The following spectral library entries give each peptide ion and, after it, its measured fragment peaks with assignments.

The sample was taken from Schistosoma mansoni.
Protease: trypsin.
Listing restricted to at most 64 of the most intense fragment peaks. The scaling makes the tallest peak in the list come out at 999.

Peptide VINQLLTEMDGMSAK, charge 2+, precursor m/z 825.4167
115.051 22
129.102 71 y1-H2O
130.086 26 y1-NH3
132.077 193
147.113 70 y1
173.129 22
185.165 477 a2
213.160 227 b2
218.150 50 y2
226.082 170
228.135 83 int IN
242.150 23 int QL
243.109 538 int NQ
293.162 23
305.182 183 y3
311.171 24
327.203 144 b3
339.166 141
344.230 101
356.193 378 int INQ
384.187 25
397.071 30
397.107 33
424.256 38
436.223 70 y4
438.236 59 b4-NH3
452.250 69
455.261 175 b4
469.279 65 int INQL
475.232 27 y5-H2O
493.244 474 y5
523.325 38
534.294 32
551.321 40 b5-NH3
557.284 24
568.346 106 b5
576.207 23
608.271 162 y6
628.320 23
688.376 22
739.312 306 y7
765.380 99
789.427 34
850.344 27 y8-H2O
868.357 285 y8
951.387 31 y9-H2O
969.402 914 y9
1064.470 95 y10-H2O
1082.486 999 y10
1091.603 22
1164.575 112
1177.556 32 y11-H2O
1195.571 505 y11
1238.755 22
1268.377 22
1295.618 27
1306.603 55 y12-NH3
1323.620 31 y12
1403.188 22
1420.630 39
1437.670 141 y13
1587.870 23
1588.288 146
1588.531 74
Estimated probability: 99%

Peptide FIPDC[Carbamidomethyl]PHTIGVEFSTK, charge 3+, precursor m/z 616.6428
129.102 296 y1-H2O
130.087 155 y1-NH3
133.043 74 immonium C(cam)
136.076 222
147.113 172 y1
175.119 146
185.092 139
201.124 110
213.087 207
225.098 69
230.114 46
233.165 999 a2
235.119 146
243.109 79
248.161 162 y2
258.109 100
261.160 94 b2
274.188 142
284.161 46
335.193 125 y3
345.123 101
373.118 232 int PDC[Carbamidomethyl]
396.189 103
403.230 89
480.205 75
481.189 51
482.262 178 y4
518.258 238
579.235 79
594.250 134
607.230 101 int PDC[Carbamidomethyl]PH
611.304 138 y5
627.274 45
628.259 157
633.284 255
690.267 79
707.335 291
731.406 255
734.332 940
741.339 144
745.848 53 y13++
767.394 425 y7
798.364 152
820.414 93
830.473 107
833.401 221
877.439 426
880.477 199 y8
904.438 94
927.406 167
931.524 214
944.432 49
981.532 267 y9
990.516 195
998.442 88
1015.467 96
1030.589 54
1090.493 50
1104.562 50
1106.495 61
1118.581 126 y10
1215.638 440 y11
1600.561 130
1601.126 93
Estimated probability: 90%

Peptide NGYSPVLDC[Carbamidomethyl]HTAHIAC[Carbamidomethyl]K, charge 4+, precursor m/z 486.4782
136.072 599
137.079 63
144.077 287 a2
147.107 64
147.113 347 y1
155.045 75 b2-NH3
157.097 382 int SP-CO
169.134 999
172.072 343 b2
178.086 96
185.092 317 int SP
193.097 371 int GY-CO
198.136 335
198.151 127
198.161 181
198.170 85
221.091 105 int GY
223.108 95
231.077 283
232.075 76 int AC[Carbamidomethyl]
259.071 55
271.122 56
273.087 306
276.098 62
284.161 200 int SPV
289.133 72 y2-H2O
290.114 508 y2-NH3
298.098 128 int C[Carbamidomethyl]H
301.083 185
307.143 941 y2
310.151 183 int HTA
318.088 47
318.109 303 b3-NH3
329.563 53
335.134 352 b3
360.120 72
377.145 46
378.180 991 y3
388.116 54
393.249 426
398.388 119
398.414 85
422.168 70 b4
425.239 96 int PVLD
473.222 55
491.264 383 y4
501.207 75 b5-H2O
532.300 66
628.322 182 y5
699.361 452 y6
722.264 100
800.408 611 y7
807.354 157
817.348 77
835.355 326
906.387 77
937.468 168 y8
948.431 80
1019.470 155
1025.346 99
1338.079 95
1593.227 128
1593.440 328
1593.660 422
Estimated probability: 99%